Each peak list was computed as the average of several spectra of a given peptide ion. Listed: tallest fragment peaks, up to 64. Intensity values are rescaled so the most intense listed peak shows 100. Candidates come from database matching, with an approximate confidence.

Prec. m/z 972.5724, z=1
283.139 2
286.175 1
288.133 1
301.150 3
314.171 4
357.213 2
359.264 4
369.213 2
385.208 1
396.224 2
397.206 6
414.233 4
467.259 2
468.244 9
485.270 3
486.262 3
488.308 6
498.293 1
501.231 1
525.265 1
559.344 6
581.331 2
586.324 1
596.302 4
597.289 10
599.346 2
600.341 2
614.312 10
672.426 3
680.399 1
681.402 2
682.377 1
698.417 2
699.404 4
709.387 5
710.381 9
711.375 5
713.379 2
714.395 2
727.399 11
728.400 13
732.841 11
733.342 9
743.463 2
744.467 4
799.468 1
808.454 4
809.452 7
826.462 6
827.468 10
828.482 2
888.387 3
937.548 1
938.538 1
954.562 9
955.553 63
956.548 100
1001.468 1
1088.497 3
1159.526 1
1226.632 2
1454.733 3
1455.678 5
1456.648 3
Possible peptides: {"QTALAELVK": 0.99}
Molecular formula: C43H77N11O14
Protein match: Albumin (Alb, P07724)
Location: 550-558
Order not fixed by the main ion series: Q1-T2
Peaks accounted for: 286.175 (internal-TAL), 301.150 (b3), 314.171 (internal-LAE), 357.213 (internal-TALA), 359.264 (y3), 385.208 (internal-ALAE), 396.224 (b4-H2O), 397.206 (b4-NH3), 414.233 (b4), 467.259 (b5-H2O), 468.244 (b5-NH3), 485.270 (b5), 488.308 (y4), 559.344 (y5), 586.324 (a6), 596.302 (b6-H2O), 597.289 (b6-NH3), 614.312 (b6), 672.426 (y6), 699.404 (a7), 709.387 (b7-H2O), 727.399 (b7), 743.463 (y7), 808.454 (b8-H2O), 826.462 (b8), 954.562 (precursor-H2O)

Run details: The specimen is from Mus musculus. These are HCD spectra.